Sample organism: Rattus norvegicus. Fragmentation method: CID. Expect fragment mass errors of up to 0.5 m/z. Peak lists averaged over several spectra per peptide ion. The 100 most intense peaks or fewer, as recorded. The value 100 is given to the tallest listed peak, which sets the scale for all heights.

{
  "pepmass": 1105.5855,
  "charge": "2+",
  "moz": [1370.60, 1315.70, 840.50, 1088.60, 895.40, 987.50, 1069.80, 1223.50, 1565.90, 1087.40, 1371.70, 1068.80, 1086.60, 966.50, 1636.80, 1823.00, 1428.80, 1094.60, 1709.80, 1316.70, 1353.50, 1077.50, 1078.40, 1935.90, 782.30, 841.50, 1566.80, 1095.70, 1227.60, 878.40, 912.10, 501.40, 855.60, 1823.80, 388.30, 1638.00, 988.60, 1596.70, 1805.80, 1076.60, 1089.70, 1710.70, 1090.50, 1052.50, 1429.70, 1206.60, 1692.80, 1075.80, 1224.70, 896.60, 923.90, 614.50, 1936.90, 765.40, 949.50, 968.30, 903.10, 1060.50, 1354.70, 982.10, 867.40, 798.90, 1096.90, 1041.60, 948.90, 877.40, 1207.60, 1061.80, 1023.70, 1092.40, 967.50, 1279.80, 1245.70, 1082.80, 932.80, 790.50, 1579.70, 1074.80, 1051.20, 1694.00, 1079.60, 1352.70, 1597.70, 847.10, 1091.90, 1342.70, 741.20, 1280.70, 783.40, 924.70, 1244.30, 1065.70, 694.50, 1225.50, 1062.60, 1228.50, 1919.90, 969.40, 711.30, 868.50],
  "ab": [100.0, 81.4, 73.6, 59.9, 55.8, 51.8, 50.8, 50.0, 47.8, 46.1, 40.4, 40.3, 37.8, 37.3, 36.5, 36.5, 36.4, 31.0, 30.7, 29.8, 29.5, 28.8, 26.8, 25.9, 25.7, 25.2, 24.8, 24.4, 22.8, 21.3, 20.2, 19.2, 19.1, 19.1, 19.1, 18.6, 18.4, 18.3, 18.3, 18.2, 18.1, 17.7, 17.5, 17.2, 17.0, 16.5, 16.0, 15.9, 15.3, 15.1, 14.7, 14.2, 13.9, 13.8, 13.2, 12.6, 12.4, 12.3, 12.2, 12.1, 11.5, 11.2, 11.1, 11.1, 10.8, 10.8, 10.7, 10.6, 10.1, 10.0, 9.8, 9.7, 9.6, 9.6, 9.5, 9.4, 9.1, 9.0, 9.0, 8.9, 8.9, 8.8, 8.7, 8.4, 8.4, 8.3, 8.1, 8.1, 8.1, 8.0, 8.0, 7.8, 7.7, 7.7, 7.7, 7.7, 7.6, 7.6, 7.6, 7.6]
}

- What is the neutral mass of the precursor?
  2209.156 Da, found by subtracting 1.00728 from the m/z and multiplying the difference by 2.

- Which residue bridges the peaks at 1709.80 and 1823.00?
  The gap equals 113.20 and corresponds to leucine or isoleucine (L/I), which has a residue mass of 113.08.

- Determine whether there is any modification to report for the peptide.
  Yes, record carbamidomethylation on C1.

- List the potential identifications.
  1) C(+57.02)SVQVAHLAQEFPEIIIQK - 0.99

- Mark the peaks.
  388.30 -> y3, 501.40 -> y4, 614.50 -> y5, 840.50 -> y7, 987.50 -> y8, 1315.70 -> y11, 1428.80 -> y12, 1565.90 -> y13, 1636.80 -> y14, 982.10 -> y17^2+, 782.30 -> b7, 895.40 -> b8, 966.50 -> b9, 1094.60 -> b10, 1223.50 -> b11, 1370.60 -> b12, 1596.70 -> b14, 1709.80 -> b15, 1823.00 -> b16, 912.10 -> b16^2+, 1935.90 -> b17, 1227.60 -> y10-NH3, 765.40 -> b7-NH3, 877.40 -> b8-H2O, 878.40 -> b8-NH3, 949.50 -> b9-NH3, 1076.60 -> b10-H2O, 1077.50 -> b10-NH3, 1206.60 -> b11-NH3, 1352.70 -> b12-H2O, 1353.50 -> b12-NH3, 1579.70 -> b14-NH3, 1692.80 -> b15-NH3, 1805.80 -> b16-NH3, 867.40 -> a8, 783.40 -> b7 iso1, 841.50 -> y7 iso1, 896.60 -> b8 iso1, 967.50 -> b9 iso1, 988.60 -> y8 iso1, 1095.70 -> b10 iso1, 1207.60 -> b11-NH3 iso1, 1224.70 -> b11 iso1, 1228.50 -> y10-NH3 iso1, 1316.70 -> y11 iso1, 1354.70 -> b12-NH3 iso1, 1371.70 -> b12 iso1, 1429.70 -> y12 iso1, 1566.80 -> y13 iso1, 1597.70 -> b14 iso1, 1638.00 -> y14 iso1, 1694.00 -> b15-NH3 iso1, 1710.70 -> b15 iso1, 1823.80 -> b16 iso1, 1936.90 -> b17 iso1